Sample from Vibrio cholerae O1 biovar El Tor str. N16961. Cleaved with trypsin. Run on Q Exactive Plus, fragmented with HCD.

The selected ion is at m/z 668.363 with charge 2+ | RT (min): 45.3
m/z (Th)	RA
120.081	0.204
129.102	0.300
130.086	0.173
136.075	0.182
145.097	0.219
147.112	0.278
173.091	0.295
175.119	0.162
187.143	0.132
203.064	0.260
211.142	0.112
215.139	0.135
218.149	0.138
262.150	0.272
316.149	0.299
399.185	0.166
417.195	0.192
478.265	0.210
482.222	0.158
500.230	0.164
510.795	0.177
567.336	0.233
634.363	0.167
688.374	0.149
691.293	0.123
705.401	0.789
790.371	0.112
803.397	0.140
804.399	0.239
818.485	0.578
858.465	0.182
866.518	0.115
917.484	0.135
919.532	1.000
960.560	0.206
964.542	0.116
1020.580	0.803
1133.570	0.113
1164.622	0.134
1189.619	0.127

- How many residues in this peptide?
  Its length is 12 residues.

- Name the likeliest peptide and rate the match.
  {"SDLTTIARPYAK": 0.99}

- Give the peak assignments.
  129.10 is y1-18 | 130.09 is y1-17 | 136.08 is Imm-Y | 147.11 is y1 | 187.14 is internal-LT-28 | 203.06 is b2 | 215.14 is internal-LT | 218.15 is y2 | 316.15 is b3 | 399.19 is b4-18 | 417.20 is b4 | 478.27 is y4 | 500.23 is b5-18 | 510.80 is y9(2+) | 567.34 is y10(2+) | 634.36 is y5 | 688.37 is y6-17 | 705.40 is y6 | 818.49 is y7 | 858.47 is b8 | 919.53 is y8 | 1020.58 is y9 | 1189.62 is b11

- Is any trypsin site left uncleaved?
  Count: 0.